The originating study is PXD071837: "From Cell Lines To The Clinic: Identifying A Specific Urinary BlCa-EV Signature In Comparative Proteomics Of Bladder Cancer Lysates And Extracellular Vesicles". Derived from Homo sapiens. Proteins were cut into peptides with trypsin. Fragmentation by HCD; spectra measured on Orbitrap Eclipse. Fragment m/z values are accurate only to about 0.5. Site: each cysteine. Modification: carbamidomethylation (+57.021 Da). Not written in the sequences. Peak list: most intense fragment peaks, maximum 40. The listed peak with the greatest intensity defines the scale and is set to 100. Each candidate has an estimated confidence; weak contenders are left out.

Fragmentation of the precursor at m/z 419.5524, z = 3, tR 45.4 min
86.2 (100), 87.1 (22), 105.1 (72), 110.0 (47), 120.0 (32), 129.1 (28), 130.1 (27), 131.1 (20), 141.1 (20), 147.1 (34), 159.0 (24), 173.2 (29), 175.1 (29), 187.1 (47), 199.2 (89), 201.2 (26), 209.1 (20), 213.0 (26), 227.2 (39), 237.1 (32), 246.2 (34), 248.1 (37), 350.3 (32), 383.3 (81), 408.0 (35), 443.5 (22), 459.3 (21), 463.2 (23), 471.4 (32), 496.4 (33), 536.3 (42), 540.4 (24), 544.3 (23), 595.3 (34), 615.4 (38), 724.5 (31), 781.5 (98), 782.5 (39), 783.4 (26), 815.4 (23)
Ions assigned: 86.2 -> imm L/I, 187.1 -> b2, 110.0 -> imm H, 536.3 -> y10 2+, 615.4 -> y5, 408.0 -> b9 2+ or y7 2+, 175.1 -> y1, 159.0 -> a2, 815.4 -> y7, 544.3 -> y4, 443.5 -> y8 2+ or y3
Proposed peptide: GEIAASIATHMR
Posterior probability: 99%
PTMs: none
Precursor mass error: +0.8 ppm
Cleavages seen: 5 of 11
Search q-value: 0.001
Source protein: Protein SCO1 homolog, mitochondrial (SCO1, O75880)